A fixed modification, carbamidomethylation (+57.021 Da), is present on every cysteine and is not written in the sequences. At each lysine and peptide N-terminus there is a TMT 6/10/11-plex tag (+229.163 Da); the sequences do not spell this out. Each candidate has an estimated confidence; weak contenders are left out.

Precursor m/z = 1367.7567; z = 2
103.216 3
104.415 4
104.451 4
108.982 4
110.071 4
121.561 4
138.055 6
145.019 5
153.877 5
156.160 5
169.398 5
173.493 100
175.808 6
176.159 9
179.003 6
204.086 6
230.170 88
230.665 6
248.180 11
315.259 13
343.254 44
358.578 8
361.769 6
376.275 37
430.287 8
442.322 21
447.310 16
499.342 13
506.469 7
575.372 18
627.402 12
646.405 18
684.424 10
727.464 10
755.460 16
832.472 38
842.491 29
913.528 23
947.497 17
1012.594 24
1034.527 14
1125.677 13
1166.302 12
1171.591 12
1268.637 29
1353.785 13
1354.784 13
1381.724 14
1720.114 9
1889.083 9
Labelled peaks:
110.071 → H immonium
230.170 → tag ion
315.259 → a(1)
343.254 → b(1)
376.275 → y(1)
430.287 → y(2)-NH3
442.322 → b(2)
447.310 → y(2)
499.342 → b(3)
575.372 → y(3)
627.402 → b(4)
646.405 → y(4)
684.424 → b(5)
727.464 → a(6)
755.460 → b(6)
832.472 → y(6)
842.491 → b(7)
913.528 → b(8)
947.497 → y(7)
1012.594 → b(9)
1034.527 → y(8)
1125.677 → b(10)
1171.591 → y(9)
1268.637 → y(10)
1353.785 → b(12)
1354.784 → b(12) 13C
1381.724 → y(11)
Ranking:
- LVGQGASAVLLDLPHSDGEAQAK [99%]
Precursor error: -2.9 ppm
Explained intensity: 70%
Protein match: 3-hydroxyacyl-CoA dehydrogenase type-2 (HSD17B10, A0A8D1WB63)
Species: Sus scrofa
Observed mass: 2733.499 Da
Residues whose order the peaks leave open: L11-D12, G18-E19

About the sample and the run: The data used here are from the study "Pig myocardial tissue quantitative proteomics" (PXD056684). Sample source (organism): Sus scrofa domesticus. Sample details: strain: Large White; material: myocardial tissue. Protease for the digest: trypsin. Fragment spectra were generated by HCD and measured on Orbitrap Fusion.